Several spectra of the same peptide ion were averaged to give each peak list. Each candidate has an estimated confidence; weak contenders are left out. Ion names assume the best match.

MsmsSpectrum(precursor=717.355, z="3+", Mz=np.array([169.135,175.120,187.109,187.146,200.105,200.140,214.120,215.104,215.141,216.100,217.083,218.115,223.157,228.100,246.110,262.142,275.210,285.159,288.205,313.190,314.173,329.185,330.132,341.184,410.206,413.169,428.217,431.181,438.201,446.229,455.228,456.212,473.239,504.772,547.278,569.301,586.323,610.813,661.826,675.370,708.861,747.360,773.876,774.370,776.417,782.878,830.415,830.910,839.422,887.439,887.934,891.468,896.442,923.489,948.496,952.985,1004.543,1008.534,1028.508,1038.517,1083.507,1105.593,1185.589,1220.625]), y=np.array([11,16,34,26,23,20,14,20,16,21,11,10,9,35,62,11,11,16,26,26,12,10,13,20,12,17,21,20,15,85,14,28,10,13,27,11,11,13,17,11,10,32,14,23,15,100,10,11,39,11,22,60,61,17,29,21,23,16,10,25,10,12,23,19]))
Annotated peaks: 187.15 internal-TL-CO, 215.10 y4-NH3^2+, 215.14 internal-TL, 218.12 a3, 228.10 b3-H2O, 246.11 b3, 262.14 y2, 329.19 y6-H2O^2+, 341.18 b4-H2O, 428.22 y4-H2O, 446.23 y4, 455.23 b5-H2O, 456.21 b5-NH3, 473.24 b5, 547.28 y5, 569.30 b6-NH3, 586.32 b6, 661.83 y11^2+, 675.37 y6, 747.36 y13^2+, 773.88 y14-H2O^2+, 774.37 y14-NH3^2+, 776.42 y7, 782.88 y14^2+, 830.42 y15-H2O^2+, 830.91 y15-NH3^2+, 839.42 y15^2+, 887.44 y16-H2O^2+, 887.93 y16-NH3^2+, 896.44 y16^2+, 923.49 y8, 952.99 y17^2+, 1038.52 y9, 1185.59 y10
Peptide candidates:
1. SGTLNIAGNHFDFTKTPSDK: 99%
Molecular formula: C94H144N26O32 | Calculated monoisotopic mass: 2149.0440 Da | Bonds covered: 14 of 19 | Species: Escherichia coli | Residues the ladder does not order: S1-T3, G8-N9, P17-S18, D19-K20

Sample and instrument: Origin (species): Escherichia coli. Precursors were fragmented using HCD.